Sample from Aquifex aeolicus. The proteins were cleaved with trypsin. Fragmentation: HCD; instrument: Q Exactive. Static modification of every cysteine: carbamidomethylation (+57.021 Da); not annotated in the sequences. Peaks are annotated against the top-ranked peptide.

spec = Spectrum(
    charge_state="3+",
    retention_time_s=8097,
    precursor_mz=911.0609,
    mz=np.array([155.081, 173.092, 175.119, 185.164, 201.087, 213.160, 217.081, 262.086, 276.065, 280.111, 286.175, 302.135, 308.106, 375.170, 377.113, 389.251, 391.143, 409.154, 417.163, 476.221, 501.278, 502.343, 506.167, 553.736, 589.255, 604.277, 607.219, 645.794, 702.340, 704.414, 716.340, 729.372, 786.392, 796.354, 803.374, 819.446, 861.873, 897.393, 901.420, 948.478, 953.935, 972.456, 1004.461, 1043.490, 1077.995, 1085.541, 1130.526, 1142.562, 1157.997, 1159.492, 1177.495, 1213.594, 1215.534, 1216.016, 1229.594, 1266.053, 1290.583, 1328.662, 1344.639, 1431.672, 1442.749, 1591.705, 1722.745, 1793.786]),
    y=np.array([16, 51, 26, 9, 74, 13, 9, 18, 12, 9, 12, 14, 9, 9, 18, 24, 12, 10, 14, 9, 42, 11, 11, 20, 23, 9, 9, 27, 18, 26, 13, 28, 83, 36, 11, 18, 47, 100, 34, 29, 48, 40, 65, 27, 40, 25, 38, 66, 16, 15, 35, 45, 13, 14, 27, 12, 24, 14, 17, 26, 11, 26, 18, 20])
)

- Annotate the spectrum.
  173.092  a2
175.119  y1
201.087  b2
217.081  internal-TD
276.065  internal-DC
280.111  internal-CF-CO
286.175  internal-TIA
302.135  b3
308.106  internal-CF
377.113  internal-TDC
389.251  y3
391.143  internal-CFT-H2O
409.154  internal-CFT
417.163  b4
704.414  y6
716.340  y13²⁺
796.354  y14²⁺
819.446  y7
861.873  y15²⁺
897.393  y16²⁺
948.478  y8
953.935  y17²⁺
1004.461  y18²⁺
1077.995  y19²⁺
1085.541  y9
1142.562  y10
1213.594  y11
1215.534  y21²⁺
1266.053  y22²⁺
1344.639  y12
1431.672  y13
1591.705  y14
1722.745  y15
1793.786  y16

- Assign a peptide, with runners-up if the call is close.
    AETDCFTIAMCSMAGHEDAMITLR	near certain